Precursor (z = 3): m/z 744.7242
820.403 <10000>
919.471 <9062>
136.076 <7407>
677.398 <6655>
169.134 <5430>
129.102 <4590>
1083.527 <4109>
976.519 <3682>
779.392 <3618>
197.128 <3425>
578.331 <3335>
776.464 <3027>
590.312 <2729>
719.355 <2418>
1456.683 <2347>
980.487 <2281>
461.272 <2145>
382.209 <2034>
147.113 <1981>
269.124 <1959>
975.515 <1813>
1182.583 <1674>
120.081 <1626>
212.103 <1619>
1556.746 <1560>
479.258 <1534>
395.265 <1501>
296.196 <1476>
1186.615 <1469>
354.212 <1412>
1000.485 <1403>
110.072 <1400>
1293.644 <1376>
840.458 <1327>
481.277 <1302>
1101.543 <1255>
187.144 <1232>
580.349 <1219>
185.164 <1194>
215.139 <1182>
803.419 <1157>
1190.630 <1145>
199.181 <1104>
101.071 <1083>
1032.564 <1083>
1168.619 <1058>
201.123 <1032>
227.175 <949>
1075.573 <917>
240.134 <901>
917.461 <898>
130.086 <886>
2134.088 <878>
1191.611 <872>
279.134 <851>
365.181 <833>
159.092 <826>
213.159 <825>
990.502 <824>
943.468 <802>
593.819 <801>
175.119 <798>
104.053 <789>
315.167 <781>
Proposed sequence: VPPNGLVVYCGTIVTEEGKEK [0.99]
Mods: none | Molecular formula: C99H162N24O32S | Matched intensity: 65% | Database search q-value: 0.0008 | Source protein: Eukaryotic peptide chain release factor subunit 1 (ETF1, P62495) | Organism: Homo sapiens
Assignments:
m/z 129.102: y1-H2O
m/z 130.086: y1-NH3
m/z 136.076: Y immonium
m/z 147.113: y1
m/z 169.134: a2
m/z 185.164: int LV-CO
m/z 187.144: int TI-CO
m/z 197.128: b2
m/z 201.123: int VT
m/z 212.103: int PN
m/z 213.159: int LV
m/z 215.139: int TI
m/z 269.124: int PNG
m/z 315.167: int EGK
m/z 382.209: int PNGL
m/z 461.272: y4
m/z 479.258: int PPNGL
m/z 481.277: int PNGLV
m/z 578.331: b6
m/z 580.349: int PNGLVV
m/z 590.312: y5
m/z 677.398: b7
m/z 719.355: y6
m/z 776.464: b8
m/z 820.403: y7
m/z 919.471: y8
m/z 1032.564: y9
m/z 1182.583: b12-H2O
m/z 1190.630: y11
m/z 1293.644: y12
m/z 1456.683: y13

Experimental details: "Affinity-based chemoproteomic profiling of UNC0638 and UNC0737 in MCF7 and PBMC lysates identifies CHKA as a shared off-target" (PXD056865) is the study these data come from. Taxonomy: Homo sapiens. Conditions of this sample: strain: MCF7; material: whole cell lysate; extract: affinity pull-down on immobilised UNC0965 (biotinylated UNC0638). The sample was digested using trypsin. The peptides were measured on Q Exactive. Note that fragments of known charge are reported as if singly charged.